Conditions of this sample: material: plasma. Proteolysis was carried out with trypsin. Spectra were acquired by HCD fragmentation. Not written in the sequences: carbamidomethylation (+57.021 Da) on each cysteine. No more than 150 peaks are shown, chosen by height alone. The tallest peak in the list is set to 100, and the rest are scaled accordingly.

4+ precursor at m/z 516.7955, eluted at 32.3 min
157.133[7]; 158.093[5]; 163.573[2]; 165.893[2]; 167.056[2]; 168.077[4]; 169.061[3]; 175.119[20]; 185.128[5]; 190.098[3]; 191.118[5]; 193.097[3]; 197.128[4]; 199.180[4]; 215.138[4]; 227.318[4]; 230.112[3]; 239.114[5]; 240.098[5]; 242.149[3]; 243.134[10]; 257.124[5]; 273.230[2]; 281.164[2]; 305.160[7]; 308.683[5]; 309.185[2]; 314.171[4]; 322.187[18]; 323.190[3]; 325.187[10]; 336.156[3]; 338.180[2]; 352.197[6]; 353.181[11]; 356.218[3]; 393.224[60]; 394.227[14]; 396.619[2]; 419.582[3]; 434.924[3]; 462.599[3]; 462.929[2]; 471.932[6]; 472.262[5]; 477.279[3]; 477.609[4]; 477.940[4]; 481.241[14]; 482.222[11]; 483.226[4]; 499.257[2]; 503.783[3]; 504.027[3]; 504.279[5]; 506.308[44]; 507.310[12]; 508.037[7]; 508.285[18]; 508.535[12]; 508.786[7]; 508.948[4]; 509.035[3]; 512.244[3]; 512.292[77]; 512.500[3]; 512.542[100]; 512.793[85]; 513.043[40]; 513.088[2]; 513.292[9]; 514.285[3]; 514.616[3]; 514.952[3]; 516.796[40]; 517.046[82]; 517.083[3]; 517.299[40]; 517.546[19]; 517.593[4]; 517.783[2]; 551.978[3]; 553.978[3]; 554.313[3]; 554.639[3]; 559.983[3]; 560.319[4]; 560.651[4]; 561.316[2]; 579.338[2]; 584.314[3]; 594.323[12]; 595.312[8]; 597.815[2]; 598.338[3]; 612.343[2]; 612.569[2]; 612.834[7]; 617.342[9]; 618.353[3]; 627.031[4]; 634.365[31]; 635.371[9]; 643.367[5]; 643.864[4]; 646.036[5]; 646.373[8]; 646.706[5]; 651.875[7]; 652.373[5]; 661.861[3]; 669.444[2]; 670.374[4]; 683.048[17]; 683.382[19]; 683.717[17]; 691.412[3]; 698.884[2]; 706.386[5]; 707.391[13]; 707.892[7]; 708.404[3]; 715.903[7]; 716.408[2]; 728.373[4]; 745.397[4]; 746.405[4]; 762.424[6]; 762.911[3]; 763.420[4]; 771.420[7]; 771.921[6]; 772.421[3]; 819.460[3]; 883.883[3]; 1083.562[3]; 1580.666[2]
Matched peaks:
y1: 175.119
y2: 322.187
y3: 393.224
y4: 506.308
y5: 634.365
y6: 762.424
y9: 1083.562
y11 2+: 670.374
y16 3+: 627.031
y17 3+: 646.036
b3: 257.124
b5: 499.257
b6: 612.343
b12 2+: 651.875
b12 3+: 434.924
b13 2+: 715.903
b13 3+: 477.609
y2-NH3: 305.160
y5-NH3: 617.342
y6-NH3: 745.397
y10-NH3 2+: 597.815
y11-NH3 2+: 661.861
b2-H2O: 168.077
b2-NH3: 169.061
b3-H2O: 239.114
b3-NH3: 240.098
b4-H2O: 352.197
b4-NH3: 353.181
b5-H2O: 481.241
b5-NH3: 482.222
b6-H2O: 594.323
b6-NH3: 595.312
b12-NH3 2+: 643.367
b13-NH3 2+: 707.391
b14-NH3 2+: 771.420
a2: 158.093
parent-H2O 4+: 512.292
parent-NH3 4+: 512.542
parent 4+: 516.796
internal AL-CO: 157.133
internal AL: 185.128
internal LE-CO: 215.138
internal TQ: 230.112
internal QL: 242.149
internal LE: 243.134
internal ALE: 314.171
internal LEL: 356.218
internal KKGY: 477.279
y2 13C: 323.190
y3 13C: 394.227
b13 3+ 13C: 477.940
b5-NH3 13C: 483.226
y4 13C: 507.310
parent-NH3 4+ 13C: 512.793
parent-NH3 4+ 13C2: 513.043
parent-NH3 4+ 13C3: 513.292
parent 4+ 13C: 517.046
parent 4+ 13C2: 517.299
parent 4+ 13C3: 517.546
y5 13C: 635.371
b12-NH3 2+ 13C: 643.864
y17 3+ 13C: 646.373
y17 3+ 13C2: 646.706
b12 2+ 13C: 652.373
b13-NH3 2+ 13C: 707.892
b13 2+ 13C: 716.408
y6 13C: 763.420
b14-NH3 2+ 13C: 771.921
b14-NH3 2+ 13C2: 772.421
Candidate peptides:
  QGALELIKKGYTQQLAFR (confidence 0.99)
Modified residues: none
Precursor mass error: +0.1 ppm
Intensity explained: 77%
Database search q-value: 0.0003